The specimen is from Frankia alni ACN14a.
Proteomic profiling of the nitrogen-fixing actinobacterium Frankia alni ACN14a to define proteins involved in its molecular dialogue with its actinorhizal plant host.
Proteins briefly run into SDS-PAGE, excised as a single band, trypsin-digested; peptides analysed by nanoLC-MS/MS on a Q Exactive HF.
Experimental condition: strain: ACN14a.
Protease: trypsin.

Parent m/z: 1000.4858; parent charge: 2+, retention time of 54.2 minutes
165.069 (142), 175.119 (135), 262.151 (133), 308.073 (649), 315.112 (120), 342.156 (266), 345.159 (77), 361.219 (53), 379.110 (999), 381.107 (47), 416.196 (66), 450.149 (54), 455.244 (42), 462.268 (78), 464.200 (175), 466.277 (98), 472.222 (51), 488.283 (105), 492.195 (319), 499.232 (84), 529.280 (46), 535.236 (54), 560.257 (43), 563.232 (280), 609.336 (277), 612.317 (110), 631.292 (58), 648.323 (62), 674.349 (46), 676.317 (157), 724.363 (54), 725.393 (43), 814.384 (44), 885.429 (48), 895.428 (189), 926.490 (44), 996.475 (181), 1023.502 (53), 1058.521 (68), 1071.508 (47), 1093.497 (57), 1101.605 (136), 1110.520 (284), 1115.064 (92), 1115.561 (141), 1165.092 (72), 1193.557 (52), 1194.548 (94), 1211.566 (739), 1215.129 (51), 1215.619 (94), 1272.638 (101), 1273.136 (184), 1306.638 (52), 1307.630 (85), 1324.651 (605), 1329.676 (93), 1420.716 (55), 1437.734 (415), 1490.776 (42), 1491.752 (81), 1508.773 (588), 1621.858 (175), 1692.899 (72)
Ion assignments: y1 = 175.119 | y2 = 262.151 | y3 = 361.219 | y4 = 462.268 | y5 = 609.336 | y6 = 724.363 | y8 = 895.428 | y9 = 996.475 | y10 = 1110.520 | y11 = 1211.566 | y12 = 1324.651 | y13 = 1437.734 | y14 = 1508.773 | y15 = 1621.858 | y16 = 1692.899 | b2 = 308.073 | b3 = 379.110 | b4 = 492.195 | b5 = 563.232 | b6 = 676.317 | y10-17 = 1093.497 | y11-18 = 1193.557 | y11-17 = 1194.548 | y12-18 = 1306.638 | y12-17 = 1307.630 | y13-17 = 1420.716 | y14-17 = 1491.752 | b3-64 = 315.112 | b5-64 = 499.232 | b6-64 = 612.317 | a4 = 464.200 | a5 = 535.236 | a6 = 648.323 | internal C(cam)AI = 345.159 | internal C(cam)AIA = 416.196
Possible identities:
1. M(ox)C(cam)AIALLTNTGNDFTVSR (prob. 99%)
Elemental formula: C83H138N24O29S2
Calculated mass: 1998.9503 Da
Error: +3.4 ppm
Matched intensity: 76%
Bond coverage: 15 of 17
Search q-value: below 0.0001
Source protein: Tellurium resistance protein terA (Partial) (terA, Q0RDE9)
Order taken from the database: M1-C2, G11-N12